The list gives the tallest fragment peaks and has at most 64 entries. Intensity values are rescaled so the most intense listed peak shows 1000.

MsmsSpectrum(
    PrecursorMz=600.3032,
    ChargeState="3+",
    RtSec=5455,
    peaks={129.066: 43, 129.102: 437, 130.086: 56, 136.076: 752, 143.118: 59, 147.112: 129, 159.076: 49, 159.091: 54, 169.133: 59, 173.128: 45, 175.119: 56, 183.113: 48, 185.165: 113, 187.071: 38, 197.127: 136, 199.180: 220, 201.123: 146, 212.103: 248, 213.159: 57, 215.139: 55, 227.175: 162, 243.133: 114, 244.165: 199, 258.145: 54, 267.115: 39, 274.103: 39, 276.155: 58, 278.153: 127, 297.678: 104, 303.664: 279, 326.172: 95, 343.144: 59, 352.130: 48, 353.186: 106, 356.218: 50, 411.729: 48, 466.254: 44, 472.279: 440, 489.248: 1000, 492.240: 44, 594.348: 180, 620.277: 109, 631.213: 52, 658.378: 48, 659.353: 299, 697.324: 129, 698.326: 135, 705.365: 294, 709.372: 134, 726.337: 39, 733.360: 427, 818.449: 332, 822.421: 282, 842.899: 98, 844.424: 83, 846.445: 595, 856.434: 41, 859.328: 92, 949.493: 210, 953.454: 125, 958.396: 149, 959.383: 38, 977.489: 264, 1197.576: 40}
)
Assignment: SDRFGGLLMYGIPNMK, probability 99%
Theoretical neutral mass: 1797.8906 Da | Error: -1.6 ppm | Intensity explained: 62% | Cleavages seen: 10 of 15 | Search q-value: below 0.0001 | From protein: Glutamate synthase subunit beta (IGS65_006030, A0AAX1K0D5) | Position in protein: 187-202 | Protein's organism: Streptococcus mutans
Marked peaks: 129.102 y1-H2O, 130.086 y1-NH3, 136.076 Imm-Y, 147.112 y1, 199.180 internal-LL-CO, 212.103 internal-PN, 227.175 internal-LL, 278.153 y2, 343.144 internal-PNM, 352.130 internal-MYG, 489.248 y4, 620.277 b6, 659.353 y6, 705.365 a7, 733.360 b7, 818.449 a8, 822.421 y7, 846.445 b8, 856.434 y15 2+, 949.493 a9, 953.454 y8, 977.489 b9, 1197.576 b11

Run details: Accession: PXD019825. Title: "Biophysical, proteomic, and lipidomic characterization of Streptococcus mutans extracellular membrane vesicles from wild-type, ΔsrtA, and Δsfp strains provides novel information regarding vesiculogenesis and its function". The sample material stems from Streptococcus mutans serotype C. Recorded for this sample: material: cytoplasmic membrane; medium: Terleckyj defined medium; genotype: wild type. The protease here was trypsin. Spectra were acquired on Q Exactive HF.